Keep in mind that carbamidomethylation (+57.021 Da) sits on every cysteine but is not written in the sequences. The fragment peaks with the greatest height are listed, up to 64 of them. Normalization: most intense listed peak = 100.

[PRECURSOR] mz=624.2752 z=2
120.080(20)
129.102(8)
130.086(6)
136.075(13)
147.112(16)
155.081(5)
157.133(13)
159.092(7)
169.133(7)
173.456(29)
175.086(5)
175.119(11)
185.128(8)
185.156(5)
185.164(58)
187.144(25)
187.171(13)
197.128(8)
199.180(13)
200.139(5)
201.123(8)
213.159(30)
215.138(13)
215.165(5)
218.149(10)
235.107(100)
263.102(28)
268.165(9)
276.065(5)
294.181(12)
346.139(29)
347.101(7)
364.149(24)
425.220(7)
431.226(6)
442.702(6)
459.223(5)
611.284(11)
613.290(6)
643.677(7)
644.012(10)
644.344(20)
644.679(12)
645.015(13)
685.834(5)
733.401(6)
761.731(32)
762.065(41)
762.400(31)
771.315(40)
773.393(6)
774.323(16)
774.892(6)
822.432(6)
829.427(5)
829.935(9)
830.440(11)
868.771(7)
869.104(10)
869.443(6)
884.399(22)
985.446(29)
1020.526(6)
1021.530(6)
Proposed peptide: DFTLCADMFK
Probability: 0.99
Modifications: only the fixed ones
Monoisotopic mass: 1246.5362 Da
Precursor error: -0.3 ppm
Explained intensity: 39%
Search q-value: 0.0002
Source protein: GTP cyclohydrolase-2 (ribA, P0A7I8)
Taxon: Escherichia coli
Observed mass: 1246.536 Da
Residues the ladder does not order: D1-F2, A6-D7
Ions assigned: imm(F) = 120.080 | y(1)-H2O = 129.102 | y(1)-NH3 = 130.086 | y(1) = 147.112 | a(2) = 235.107 | b(2) = 263.102 | y(2) = 294.181 | b(3)-H2O = 346.139 | int. CAD = 347.101 | b(3) = 364.149 | y(3) = 425.220 | y(7)++ = 442.702 | b(4)-H2O = 459.223 | y(5) = 611.284 | y(6) = 771.315 | y(7) = 884.399 | y(8) = 985.446

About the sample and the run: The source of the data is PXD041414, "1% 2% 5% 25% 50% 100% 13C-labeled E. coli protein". This one is from Escherichia coli. Recorded for this sample: material: cells; medium: M9 minimal medium with glucose; extract: TCA-acetone protein extract, FASP tryptic digest; treatment: 13C-glucose labelling; dose: 5% 13C atom abundance. Digestion was done with trypsin. How were the spectra acquired? On Orbitrap Fusion, using HCD.